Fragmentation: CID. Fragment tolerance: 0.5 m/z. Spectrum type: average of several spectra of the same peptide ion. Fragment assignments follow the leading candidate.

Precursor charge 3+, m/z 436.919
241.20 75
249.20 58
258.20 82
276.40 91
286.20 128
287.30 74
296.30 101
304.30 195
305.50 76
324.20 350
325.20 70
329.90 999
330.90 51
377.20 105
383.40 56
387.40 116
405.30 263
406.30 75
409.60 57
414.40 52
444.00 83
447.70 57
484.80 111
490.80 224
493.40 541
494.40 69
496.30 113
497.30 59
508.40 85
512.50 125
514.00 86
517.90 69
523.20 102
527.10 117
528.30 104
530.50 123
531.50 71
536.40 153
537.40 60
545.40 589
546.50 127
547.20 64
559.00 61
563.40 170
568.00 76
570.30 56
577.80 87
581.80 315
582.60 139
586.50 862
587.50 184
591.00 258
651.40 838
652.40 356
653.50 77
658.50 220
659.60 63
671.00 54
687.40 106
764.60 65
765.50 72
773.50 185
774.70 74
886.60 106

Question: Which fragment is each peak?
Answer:
- 545.40: y4
- 658.50: y5
- 329.90: y5(2+)
- 773.50: y6
- 387.40: y6(2+)
- 886.60: y7
- 444.00: y7(2+)
- 493.40: y8(2+)
- 586.50: y9(2+)
- 324.20: b2
- 536.40: b4
- 651.40: b5
- 764.60: b6
- 581.80: b9(2+)
- 258.20: y2-H2O
- 414.40: y3-H2O
- 405.30: b3-H2O
- 296.30: a2 or y7(3+)
- 508.40: a4 or b8-H2O(2+)
- 406.30: b3-H2O iso1
- 537.40: b4 iso1
- 546.50: y4 iso1
- 652.40: b5 iso1
- 659.60: y5 iso1

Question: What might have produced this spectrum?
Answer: HWVIDLIREK
How sure: 0.99

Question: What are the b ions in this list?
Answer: b2, b4, b5, b6 and b9.